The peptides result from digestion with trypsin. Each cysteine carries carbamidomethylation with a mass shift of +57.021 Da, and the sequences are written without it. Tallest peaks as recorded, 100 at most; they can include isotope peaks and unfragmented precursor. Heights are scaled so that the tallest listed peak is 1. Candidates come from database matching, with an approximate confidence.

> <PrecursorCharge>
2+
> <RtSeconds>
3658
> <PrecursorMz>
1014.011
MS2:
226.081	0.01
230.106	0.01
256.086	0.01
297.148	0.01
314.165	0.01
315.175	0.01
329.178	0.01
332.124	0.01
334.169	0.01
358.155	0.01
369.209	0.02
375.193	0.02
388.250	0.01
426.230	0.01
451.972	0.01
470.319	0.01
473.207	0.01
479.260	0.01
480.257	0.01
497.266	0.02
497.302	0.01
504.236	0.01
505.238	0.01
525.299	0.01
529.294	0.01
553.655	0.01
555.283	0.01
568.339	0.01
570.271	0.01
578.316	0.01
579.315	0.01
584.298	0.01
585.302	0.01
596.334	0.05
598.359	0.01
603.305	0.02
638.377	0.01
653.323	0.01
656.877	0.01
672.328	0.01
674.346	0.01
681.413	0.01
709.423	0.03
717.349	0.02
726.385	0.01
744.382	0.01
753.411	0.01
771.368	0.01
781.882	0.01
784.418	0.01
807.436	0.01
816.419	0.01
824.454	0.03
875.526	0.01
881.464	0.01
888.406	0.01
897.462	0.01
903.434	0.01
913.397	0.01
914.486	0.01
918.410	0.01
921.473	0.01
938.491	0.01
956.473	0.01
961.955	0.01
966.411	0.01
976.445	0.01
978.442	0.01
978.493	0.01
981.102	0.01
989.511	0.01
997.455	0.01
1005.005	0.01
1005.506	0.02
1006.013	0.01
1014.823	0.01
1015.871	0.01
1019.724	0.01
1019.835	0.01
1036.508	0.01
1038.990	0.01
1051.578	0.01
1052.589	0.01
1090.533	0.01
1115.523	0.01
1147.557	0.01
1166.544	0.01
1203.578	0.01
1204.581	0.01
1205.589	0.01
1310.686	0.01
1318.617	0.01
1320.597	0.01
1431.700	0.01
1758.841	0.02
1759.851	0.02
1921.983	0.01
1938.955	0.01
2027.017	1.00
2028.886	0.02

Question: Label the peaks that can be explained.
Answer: y3 +EAR 375.193; y4 +E 504.236; y5 +V 603.305; y6 +N 717.349; y7 +V 816.419; y8 +C 976.445; y11 +GGL 1203.578; y12 +D 1318.617; y13 +L 1431.700; y18 2+ 978.493; b4 369.209; b5 +Q 497.266; b6 +V 596.334; b7 +L 709.423; b8 +D 824.454; b9 +G 881.464; b10 +G 938.491; b11 +L 1051.578; b13 +CV 1310.686; y18-NH3 1938.955; b5-H2O 479.260; b6-H2O 578.316; b10-NH3 921.473; a6 568.339; p-H2O 2+ 1005.005; p-NH3 2+ 1005.506; p 2027.017; b6-H2O iso1 579.315; p-NH3 2+ iso1 1006.013; b11 iso1 1052.589; y11 iso1 1204.581; y11 iso2 1205.589

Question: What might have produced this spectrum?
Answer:
* APVTQVLDGGLCVNVEEAR: very strong, 99%

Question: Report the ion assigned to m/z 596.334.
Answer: At m/z 596.334: b6, corresponding to the first 6 residues (APVTQV), charge 1+.